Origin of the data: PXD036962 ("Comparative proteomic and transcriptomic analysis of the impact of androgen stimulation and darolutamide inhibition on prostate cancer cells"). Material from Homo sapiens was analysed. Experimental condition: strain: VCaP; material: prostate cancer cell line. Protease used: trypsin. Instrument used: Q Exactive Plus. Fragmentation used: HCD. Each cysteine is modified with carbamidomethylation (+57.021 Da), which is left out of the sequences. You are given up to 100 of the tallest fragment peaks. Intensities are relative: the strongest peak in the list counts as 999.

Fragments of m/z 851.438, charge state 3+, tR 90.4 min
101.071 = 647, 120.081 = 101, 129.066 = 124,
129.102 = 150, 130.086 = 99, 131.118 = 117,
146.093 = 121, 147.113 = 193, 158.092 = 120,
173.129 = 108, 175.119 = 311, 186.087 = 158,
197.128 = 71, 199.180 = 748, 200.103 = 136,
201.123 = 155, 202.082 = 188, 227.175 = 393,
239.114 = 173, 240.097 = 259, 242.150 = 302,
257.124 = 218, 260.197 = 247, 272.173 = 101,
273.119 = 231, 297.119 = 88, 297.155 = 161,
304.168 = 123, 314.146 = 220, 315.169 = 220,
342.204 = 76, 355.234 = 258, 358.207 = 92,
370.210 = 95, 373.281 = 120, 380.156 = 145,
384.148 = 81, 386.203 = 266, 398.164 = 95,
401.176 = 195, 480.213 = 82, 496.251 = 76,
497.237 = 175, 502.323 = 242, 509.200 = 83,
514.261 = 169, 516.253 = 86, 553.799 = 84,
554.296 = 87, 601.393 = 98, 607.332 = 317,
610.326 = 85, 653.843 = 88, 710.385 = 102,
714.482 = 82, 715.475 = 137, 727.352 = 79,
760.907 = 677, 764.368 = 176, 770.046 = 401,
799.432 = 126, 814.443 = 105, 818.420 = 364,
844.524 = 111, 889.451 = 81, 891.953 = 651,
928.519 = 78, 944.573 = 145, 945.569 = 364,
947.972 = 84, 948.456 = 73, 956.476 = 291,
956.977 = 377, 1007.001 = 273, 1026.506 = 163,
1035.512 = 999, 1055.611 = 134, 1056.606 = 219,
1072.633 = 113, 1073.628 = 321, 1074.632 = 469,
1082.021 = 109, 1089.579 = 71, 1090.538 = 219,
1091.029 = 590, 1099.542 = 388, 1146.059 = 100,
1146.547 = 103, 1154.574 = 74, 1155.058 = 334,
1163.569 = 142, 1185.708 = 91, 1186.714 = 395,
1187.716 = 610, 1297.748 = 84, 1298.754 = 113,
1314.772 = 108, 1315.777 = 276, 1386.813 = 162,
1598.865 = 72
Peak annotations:
  101.071 imm(Q)
  120.081 imm(F)
  158.092 y(1)-17
  175.119 y(1)
  199.180 a(2)
  227.175 b(2)
  304.168 y(4)^2
  314.146 internal QQG
  355.234 b(3)
  370.210 internal LQQ
  553.799 y(9)^2
  554.296 y(9)^2 iso1
  607.332 y(4)
  653.843 y(11)^2
  710.385 y(12)^2
  760.907 y(13)^2
  818.420 y(14)^2
  889.451 y(7)-17
  891.953 y(15)^2
  956.476 y(16)^2
  956.977 y(16)^2 iso1
  1007.001 y(17)^2
  1026.506 y(18)-18^2
  1035.512 y(18)^2
  1090.538 y(19)-18^2
  1091.029 y(19)-17^2
  1099.542 y(19)^2
  1154.574 y(20)-18^2
  1155.058 y(20)-17^2
  1163.569 y(20)^2
Leading candidate: ILQQGTEFDTLAETVLADRFER
Confidence: 99%
Mods: none; Monoisotopic mass: 2551.2918 Da; Intensity explained: 45%; Observed mass: 2551.292 Da
Further peaks fit a co-eluting peptide: ISNAQLQTELVEILK (2+), giving y(1) 147.113, b(2) 201.123, y(2) 260.197, b(3) 315.169, y(3) 373.281, b(4) 386.203, y(4) 502.323, b(5) 514.261, y(5) 601.393, y(10) 1185.708